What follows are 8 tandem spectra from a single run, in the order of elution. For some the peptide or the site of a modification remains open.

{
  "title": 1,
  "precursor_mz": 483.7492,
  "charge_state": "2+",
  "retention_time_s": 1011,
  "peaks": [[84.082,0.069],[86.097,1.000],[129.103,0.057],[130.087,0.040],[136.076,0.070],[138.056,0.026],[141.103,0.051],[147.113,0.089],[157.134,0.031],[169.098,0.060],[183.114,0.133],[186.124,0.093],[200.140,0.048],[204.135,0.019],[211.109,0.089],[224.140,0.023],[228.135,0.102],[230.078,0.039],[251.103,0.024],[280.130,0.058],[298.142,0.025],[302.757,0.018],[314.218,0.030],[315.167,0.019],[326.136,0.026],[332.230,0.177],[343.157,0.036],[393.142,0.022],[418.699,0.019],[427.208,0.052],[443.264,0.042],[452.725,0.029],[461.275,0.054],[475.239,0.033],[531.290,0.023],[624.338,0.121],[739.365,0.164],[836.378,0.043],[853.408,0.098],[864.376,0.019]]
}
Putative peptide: LNDYEK[+57.0215]K (0.75)
Assigned peaks: 84.08 imm K-NH3, 86.10 imm L/I, 129.10 y(1)-H2O, 130.09 y(1)-NH3, 136.08 imm Y, 147.11 y(1), 200.14 a(2), 211.11 b(2)-NH3, 228.14 b(2), 230.08 int(ND), 314.22 y(2)-H2O, 315.17 a(3), 326.14 b(3)-NH3, 332.23 y(2), 393.14 int(NDY), 418.70 y(6)-NH3++, 427.21 y(6)++, 443.26 y(3)-H2O, 461.28 y(3), 475.24 prec-NH3++, 624.34 y(4), 739.37 y(5), 836.38 y(6)-NH3, 853.41 y(6)

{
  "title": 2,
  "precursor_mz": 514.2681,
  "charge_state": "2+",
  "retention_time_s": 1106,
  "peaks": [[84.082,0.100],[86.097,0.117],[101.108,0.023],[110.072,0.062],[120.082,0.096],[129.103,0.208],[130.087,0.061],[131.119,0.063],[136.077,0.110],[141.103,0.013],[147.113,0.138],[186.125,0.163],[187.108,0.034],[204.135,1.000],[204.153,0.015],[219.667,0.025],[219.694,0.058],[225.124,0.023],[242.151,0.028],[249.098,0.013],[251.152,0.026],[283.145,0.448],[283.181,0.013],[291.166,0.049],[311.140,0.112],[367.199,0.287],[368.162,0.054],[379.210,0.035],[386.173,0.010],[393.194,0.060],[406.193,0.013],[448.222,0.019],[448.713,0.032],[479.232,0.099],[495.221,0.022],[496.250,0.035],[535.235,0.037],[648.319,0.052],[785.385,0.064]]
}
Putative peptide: LQHLEDGSK at M+1 (0.99)
Modified residues: none
Molecular formula: C43H71N13O16
Residues the ladder does not order: L1-Q2, G7-S8
Assigned peaks: 84.08 imm K-NH3, 86.10 imm L/I, 101.11 imm K, 110.07 imm H, 129.10 y(1)-H2O, 130.09 y(1)-NH3, 147.11 y(1), 225.12 b(2)-NH3, 242.15 b(2), 291.17 y(3), 379.21 b(3), 393.19 y(7)++, 406.19 y(4), 448.22 y(8)-H2O++, 448.71 y(8)-NH3++, 495.22 int(HLED), 535.24 y(5), 648.32 y(6), 785.39 y(7)

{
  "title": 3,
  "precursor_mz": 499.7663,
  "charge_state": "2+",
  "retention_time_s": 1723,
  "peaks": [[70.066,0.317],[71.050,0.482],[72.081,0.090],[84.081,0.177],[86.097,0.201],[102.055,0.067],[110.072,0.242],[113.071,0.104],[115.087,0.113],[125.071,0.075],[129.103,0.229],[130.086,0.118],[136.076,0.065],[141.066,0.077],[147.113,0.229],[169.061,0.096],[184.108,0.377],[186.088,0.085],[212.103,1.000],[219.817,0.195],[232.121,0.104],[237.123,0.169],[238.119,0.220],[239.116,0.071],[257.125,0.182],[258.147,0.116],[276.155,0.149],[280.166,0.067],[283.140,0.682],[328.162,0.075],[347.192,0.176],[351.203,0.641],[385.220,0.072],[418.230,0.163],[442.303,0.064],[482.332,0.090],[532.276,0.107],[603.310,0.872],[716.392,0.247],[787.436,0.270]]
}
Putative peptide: [+26.0157]-ANAIANAAEK (0.85)
Modified residues: an acetaldehyde adduct on the N-terminus
Residues the ladder does not order: A1-N2
Assigned peaks: 70.07 a(1), 84.08 imm K-NH3, 86.10 imm L/I, 102.06 imm E, 129.10 y(1)-H2O, 130.09 y(1)-NH3, 147.11 y(1), 184.11 a(2), 186.09 int(NA), 212.10 b(2), 257.13 int(ANA), 258.15 y(2)-H2O, 276.16 y(2), 283.14 b(3), 328.16 int(ANAA), 347.19 y(3), 418.23 y(4), 532.28 y(5), 603.31 y(6), 716.39 y(7), 787.44 y(8)

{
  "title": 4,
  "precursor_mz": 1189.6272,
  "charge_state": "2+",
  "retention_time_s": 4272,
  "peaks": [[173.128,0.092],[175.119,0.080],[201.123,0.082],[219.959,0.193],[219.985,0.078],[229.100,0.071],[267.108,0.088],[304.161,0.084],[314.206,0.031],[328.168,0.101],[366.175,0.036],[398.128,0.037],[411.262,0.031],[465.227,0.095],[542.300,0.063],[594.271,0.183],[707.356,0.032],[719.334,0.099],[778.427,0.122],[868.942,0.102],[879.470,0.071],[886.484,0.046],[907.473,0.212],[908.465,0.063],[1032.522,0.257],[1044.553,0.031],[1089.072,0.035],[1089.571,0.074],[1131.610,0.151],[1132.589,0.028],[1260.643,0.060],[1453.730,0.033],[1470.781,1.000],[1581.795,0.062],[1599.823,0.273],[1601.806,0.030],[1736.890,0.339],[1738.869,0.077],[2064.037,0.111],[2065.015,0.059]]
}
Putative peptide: SILPMVHEPLESSALGAVLEER at M+1 (0.99)
Modified residues: none
Molecular formula: C104H173N27O34S
Residues the ladder does not order: S1-I2, P9-L10, S13-E20
Assigned peaks: 173.13 a(2), 175.12 y(1), 201.12 b(2), 229.10 int(PM), 267.11 int(HE), 304.16 y(2), 314.21 b(3), 328.17 int(PMV), 366.18 int(VHE), 411.26 b(4), 465.23 int(PMVH), 542.30 b(5), 594.27 int(PMVHE), 778.43 b(7), 868.94 y(16)++, 879.47 a(8), 907.47 b(8), 1032.52 y(19)++, 1044.55 y(10), 1089.07 y(20)++, 1089.57 y(20)++ isotope, 1131.61 y(11), 1260.64 y(12), 1453.73 y(14)-NH3, 1470.78 y(14), 1581.80 y(15)-H2O, 1599.82 y(15), 1736.89 y(16), 2064.04 y(19)

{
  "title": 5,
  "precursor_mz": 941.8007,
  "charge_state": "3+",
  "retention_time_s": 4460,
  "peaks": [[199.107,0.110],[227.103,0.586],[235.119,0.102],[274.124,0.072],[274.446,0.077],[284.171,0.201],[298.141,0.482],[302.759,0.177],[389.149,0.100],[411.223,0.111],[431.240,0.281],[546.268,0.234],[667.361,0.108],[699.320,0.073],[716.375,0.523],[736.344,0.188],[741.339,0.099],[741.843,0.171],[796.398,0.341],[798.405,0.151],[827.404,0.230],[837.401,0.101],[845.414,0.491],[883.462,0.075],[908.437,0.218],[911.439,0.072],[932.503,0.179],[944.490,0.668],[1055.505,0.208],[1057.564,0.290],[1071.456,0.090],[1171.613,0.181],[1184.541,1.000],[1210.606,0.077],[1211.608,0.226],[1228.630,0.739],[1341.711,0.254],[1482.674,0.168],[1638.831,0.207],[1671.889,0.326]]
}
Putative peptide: IC[+57.0215]DPHLTAFEPEALGNLVEGIDFHK at M+1 (0.99)
Modified residues: carbamidomethylation on C2
Molecular formula: C127H192N32O39S
Residues the ladder does not order: I1-C2, P4-L6, P11-A13, G20-I21, H24-K25
Assigned peaks: 199.11 int(EP-CO), 227.10 int(EP), 235.12 int(PH), 274.12 b(2), 284.17 y(2), 298.14 int(PEA), 389.15 b(3), 411.22 int(PEAL), 431.24 y(3), 546.27 y(4), 667.36 int(PHLTAF), 716.38 y(6), 736.34 b(6), 741.34 b(13)++, 741.84 b(13)++ isotope, 827.40 y(7)-H2O, 837.40 b(7), 845.41 y(7), 908.44 b(8), 944.49 y(8), 1055.51 b(9), 1057.56 y(9), 1171.61 y(10), 1184.54 b(10), 1210.61 y(11)-H2O, 1211.61 y(11)-NH3, 1228.63 y(11), 1341.71 y(12), 1638.83 y(15)

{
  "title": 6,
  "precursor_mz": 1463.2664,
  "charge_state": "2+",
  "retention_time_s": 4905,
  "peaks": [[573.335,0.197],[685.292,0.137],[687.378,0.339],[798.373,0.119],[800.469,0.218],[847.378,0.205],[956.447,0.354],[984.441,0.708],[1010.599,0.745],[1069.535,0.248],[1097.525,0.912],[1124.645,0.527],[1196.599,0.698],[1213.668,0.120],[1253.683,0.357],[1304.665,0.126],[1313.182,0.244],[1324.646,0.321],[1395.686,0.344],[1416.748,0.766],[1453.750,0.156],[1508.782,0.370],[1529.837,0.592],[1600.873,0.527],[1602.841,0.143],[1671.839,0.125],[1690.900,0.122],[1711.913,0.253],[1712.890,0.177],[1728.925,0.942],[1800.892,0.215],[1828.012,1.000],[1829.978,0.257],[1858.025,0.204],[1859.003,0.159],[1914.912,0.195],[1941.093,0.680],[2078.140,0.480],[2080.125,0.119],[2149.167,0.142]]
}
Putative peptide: LGEPSEYAHLVQAIYENPLLNGEVIR at M+1 (0.99)
Modified residues: none
Molecular formula: C132H206N34O41
Residues the ladder does not order: L1-E3, P4-Y7, P18-L19, G22-R26
Assigned peaks: 573.34 y(5), 685.29 int(PSEYAH), 687.38 y(6), 800.47 y(7), 847.38 b(8), 956.45 a(9), 984.44 b(9), 1010.60 y(9), 1069.54 a(10), 1097.53 b(10), 1124.65 y(10), 1196.60 b(11), 1253.68 y(11), 1304.67 y(23)-NH3++, 1313.18 y(23)++, 1324.65 b(12), 1395.69 b(13), 1416.75 y(12), 1453.75 prec-H2O++, 1508.78 b(14), 1529.84 y(13), 1600.87 y(14), 1671.84 b(15), 1711.91 y(15)-NH3, 1728.93 y(15), 1800.89 b(16), 1828.01 y(16), 1914.91 b(17), 1941.09 y(17), 2078.14 y(18), 2149.17 y(19)

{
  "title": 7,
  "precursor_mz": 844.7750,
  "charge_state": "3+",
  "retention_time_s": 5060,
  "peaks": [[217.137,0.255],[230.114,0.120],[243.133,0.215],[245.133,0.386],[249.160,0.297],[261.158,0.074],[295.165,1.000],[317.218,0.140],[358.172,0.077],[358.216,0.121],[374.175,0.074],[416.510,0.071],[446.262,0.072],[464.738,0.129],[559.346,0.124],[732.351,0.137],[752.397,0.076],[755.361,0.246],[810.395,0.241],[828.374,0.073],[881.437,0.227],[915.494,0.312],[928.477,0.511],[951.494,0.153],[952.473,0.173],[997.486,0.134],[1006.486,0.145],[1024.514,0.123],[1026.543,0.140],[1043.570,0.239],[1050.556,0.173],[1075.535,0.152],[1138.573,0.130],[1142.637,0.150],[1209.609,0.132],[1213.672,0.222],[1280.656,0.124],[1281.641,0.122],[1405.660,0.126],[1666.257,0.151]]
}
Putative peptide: LMLETQQAANTLMAHAAASGLLYL at M+1 (0.55)
Assigned peaks: 217.14 a(2), 230.11 int(AAS), 245.13 b(2), 295.17 y(2), 358.17 int(TQQ), 358.22 b(3), 374.18 int(MLE), 997.49 b(20)-NH3++, 1209.61 y(23)++

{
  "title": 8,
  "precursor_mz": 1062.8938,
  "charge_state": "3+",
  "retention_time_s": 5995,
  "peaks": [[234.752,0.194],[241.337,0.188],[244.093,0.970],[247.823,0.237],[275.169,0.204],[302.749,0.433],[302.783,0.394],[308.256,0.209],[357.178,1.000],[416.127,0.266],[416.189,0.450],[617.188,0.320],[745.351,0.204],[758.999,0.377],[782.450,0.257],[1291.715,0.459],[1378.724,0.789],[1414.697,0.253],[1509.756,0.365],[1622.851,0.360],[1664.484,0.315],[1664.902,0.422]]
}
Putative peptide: NELFLDVLEYVNLLMSPQGQVLSAHVAGK at M+2 (0.45) / NELFLDVLEYVN[+0.9840]LLMSPQGQVLSAHVAGK at M+1 (0.45)
The 1 Da shift has two readings: isotope or deamidation.
Assigned peaks (top candidate): 244.09 b(2), 275.17 y(3), 357.18 b(3), 782.45 y(8), 1291.72 y(13), 1378.72 y(14), 1509.76 y(15), 1622.85 y(16)

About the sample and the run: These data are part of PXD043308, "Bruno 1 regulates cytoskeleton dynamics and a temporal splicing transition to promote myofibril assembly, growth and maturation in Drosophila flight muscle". Taxonomy: Drosophila melanogaster. Sample conditions: material: flight muscle. The proteins had been digested by trypsin. MS2 spectra: HCD, acquired on Q Exactive HF.